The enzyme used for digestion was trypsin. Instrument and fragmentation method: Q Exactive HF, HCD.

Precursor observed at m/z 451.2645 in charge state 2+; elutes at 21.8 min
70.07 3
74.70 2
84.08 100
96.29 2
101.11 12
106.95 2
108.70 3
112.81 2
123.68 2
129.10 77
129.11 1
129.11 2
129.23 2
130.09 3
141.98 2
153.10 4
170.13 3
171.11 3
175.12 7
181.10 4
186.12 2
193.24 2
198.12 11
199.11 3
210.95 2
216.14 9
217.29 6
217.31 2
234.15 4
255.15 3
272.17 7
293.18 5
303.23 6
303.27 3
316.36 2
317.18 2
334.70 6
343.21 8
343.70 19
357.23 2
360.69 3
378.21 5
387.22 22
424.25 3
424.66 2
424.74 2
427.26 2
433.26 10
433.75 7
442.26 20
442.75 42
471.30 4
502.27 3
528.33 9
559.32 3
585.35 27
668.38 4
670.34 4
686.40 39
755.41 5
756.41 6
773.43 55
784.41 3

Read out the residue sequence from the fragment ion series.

The precursor appears at m/z 451.2645 with charge 2+; its neutral mass is 900.514 Da.

In the y series, reading runs from the C-terminus and begins at water plus a proton (19.018):
y1 175.12: +156.10 = R
y2 272.17: +97.05 = P
y3 343.21: +71.04 = A
y4 471.30: +128.09 = K
y5 528.33: +57.03 = G
y6 585.35: +57.02 = G
y7 686.40: +101.05 = T
y8 773.43: +87.03 = S
MH+ exceeds the last y ion by 128.09, corresponding to K

b series, N-terminal residue first, counted from a proton (1.007):
b2 216.14: +215.13 = a gap that fits K + S (order open)
b3 317.18: +101.04 = T
b 559.32: +242.14 = a gap that fits E + L/I, or K + N (order open)
Step from the final b ion to the whole peptide (MH+ - H2O): 324.19 = a gap, not read here

KSTGGKAPR matches; calculated mass 900.514 Da.

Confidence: 0.99
Fragment annotation: 84.08 = immonium K-NH3; 773.43 = y8+; 442.75 = precursor-NH3++; 686.40 = y7+; 585.35 = y6+; 387.22 = y8++; 442.26 = precursor-H2O++; 343.70 = y7++; 101.11 = a1+; 198.12 = b2-H2O+; 216.14 = b2+; 528.33 = y5+; 343.21 = y3+; 175.12 = y1+; 272.17 = y2+; 334.70 = y7-H2O++; 756.41 = y8-NH3+; 293.18 = y6++; 755.41 = y8-H2O+; 378.21 = y8-H2O++; 668.38 = y7-H2O+; 471.30 = y4+; 70.07 = immonium P; 199.11 = b2-NH3+; 559.32 = b6+; 255.15 = y2-NH3+; 186.12 = internal GK; 317.18 = b3+; 129.11 = immonium R